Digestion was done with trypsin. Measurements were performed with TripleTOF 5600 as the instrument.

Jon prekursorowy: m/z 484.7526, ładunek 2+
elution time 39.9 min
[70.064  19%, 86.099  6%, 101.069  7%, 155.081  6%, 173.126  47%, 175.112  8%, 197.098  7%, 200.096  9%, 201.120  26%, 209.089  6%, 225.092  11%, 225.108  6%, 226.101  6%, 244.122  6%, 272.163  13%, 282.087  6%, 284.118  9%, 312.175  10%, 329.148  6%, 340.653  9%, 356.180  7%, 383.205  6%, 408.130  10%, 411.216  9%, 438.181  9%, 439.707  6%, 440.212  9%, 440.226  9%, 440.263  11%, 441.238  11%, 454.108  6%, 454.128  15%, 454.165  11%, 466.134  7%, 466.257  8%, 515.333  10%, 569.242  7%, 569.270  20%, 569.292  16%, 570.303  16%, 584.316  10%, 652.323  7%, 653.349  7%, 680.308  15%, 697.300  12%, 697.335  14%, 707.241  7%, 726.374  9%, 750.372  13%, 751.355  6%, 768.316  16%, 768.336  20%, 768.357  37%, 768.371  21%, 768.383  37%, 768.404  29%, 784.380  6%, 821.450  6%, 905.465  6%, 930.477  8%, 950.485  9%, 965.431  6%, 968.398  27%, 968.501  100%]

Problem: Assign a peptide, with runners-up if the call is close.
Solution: SIAQEGAHR [99%]

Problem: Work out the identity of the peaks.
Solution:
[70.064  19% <n/a>, 86.099  6% <immonium L/I>, 101.069  7% <immonium Q>, 155.081  6% <n/a>, 173.126  47% <a2>, 175.112  8% <y1>, 197.098  7% <n/a>, 200.096  9% <n/a>, 201.120  26% <b2>, 209.089  6% <n/a>, 225.092  11% <n/a>, 225.108  6% <n/a>, 226.101  6% <n/a>, 244.122  6% <n/a>, 272.163  13% <b3>, 282.087  6% <n/a>, 284.118  9% <n/a>, 312.175  10% <y2>, 329.148  6% <n/a>, 340.653  9% <y6-NH3²⁺>, 356.180  7% <n/a>, 383.205  6% <y3>, 408.130  10% <n/a>, 411.216  9% <n/a>, 438.181  9% <n/a>, 439.707  6% <n/a>, 440.212  9% <n/a>, 440.226  9% <y4>, 440.263  11% <n/a>, 441.238  11% <y8²⁺>, 454.108  6% <n/a>, 454.128  15% <n/a>, 454.165  11% <n/a>, 466.134  7% <n/a>, 466.257  8% <n/a>, 515.333  10% <n/a>, 569.242  7% <b6-NH3>, 569.270  20% <y5>, 569.292  16% <n/a>, 570.303  16% <n/a>, 584.316  10% <n/a>, 652.323  7% <n/a>, 653.349  7% <n/a>, 680.308  15% <y6-NH3>, 697.300  12% <n/a>, 697.335  14% <y6>, 707.241  7% <n/a>, 726.374  9% <n/a>, 750.372  13% <y7-H2O>, 751.355  6% <y7-NH3>, 768.316  16% <n/a>, 768.336  20% <n/a>, 768.357  37% <n/a>, 768.371  21% <y7>, 768.383  37% <n/a>, 768.404  29% <n/a>, 784.380  6% <n/a>, 821.450  6% <n/a>, 905.465  6% <n/a>, 930.477  8% <n/a>, 950.485  9% <n/a>, 965.431  6% <n/a>, 968.398  27% <n/a>, 968.501  100% <n/a>]

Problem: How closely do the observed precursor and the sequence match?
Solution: The computed m/z is 484.7490; the error is therefore +7.3 ppm.

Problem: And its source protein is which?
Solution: 3-oxoacyl-[acyl-carrier-protein] reductase (Lreu_0988, A5VK75, Limosilactobacillus reuteri), residues 167 to 175.

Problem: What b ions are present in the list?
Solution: b2 and b3.